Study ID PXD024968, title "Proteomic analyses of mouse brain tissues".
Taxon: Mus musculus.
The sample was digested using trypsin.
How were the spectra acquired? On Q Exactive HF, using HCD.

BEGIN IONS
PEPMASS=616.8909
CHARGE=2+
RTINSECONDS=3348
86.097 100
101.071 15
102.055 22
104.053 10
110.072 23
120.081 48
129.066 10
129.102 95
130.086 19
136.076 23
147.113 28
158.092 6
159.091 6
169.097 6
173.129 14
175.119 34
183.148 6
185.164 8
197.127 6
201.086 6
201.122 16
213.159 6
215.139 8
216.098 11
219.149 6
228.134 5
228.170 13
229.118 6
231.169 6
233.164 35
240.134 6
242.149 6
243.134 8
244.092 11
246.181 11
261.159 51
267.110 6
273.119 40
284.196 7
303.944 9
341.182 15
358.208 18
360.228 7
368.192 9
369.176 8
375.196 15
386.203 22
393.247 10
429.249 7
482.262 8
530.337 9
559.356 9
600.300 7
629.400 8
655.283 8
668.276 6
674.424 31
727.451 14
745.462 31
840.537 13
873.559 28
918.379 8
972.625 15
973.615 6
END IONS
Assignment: LFVKAPAIFVK - 99%
Modified residues: none | Chemical formula: C63H101N13O12 | Precursor mass error: -1.6 ppm | Explained intensity: 54% | Backbone bonds with an ion: 8 of 10 | Source protein: Titin (Ttn, A2ASS6) | Residues: 8750-8760 | Observed mass: 1231.767 Da
Peaks accounted for: y1 +K = 147.113 | y2 +V = 246.181 | y3 +F = 393.247 | y6 +PAI = 674.424 | y7 +A = 745.462 | y8 +K = 873.559 | y9 +V = 972.625 | b2 +LF = 261.159 | b3 +V = 360.228 | b5 +KA = 559.356 | b7 +PA = 727.451 | b8 +I = 840.537 | y1-H2O = 129.102 | y1-NH3 = 130.086 | y2-H2O = 228.170 | a2 = 233.164 | int(AP) = 169.097 | int(APA) = 240.134 | int(PAIF) = 429.249 | imm(L/I) = 86.097 | imm(F) = 120.081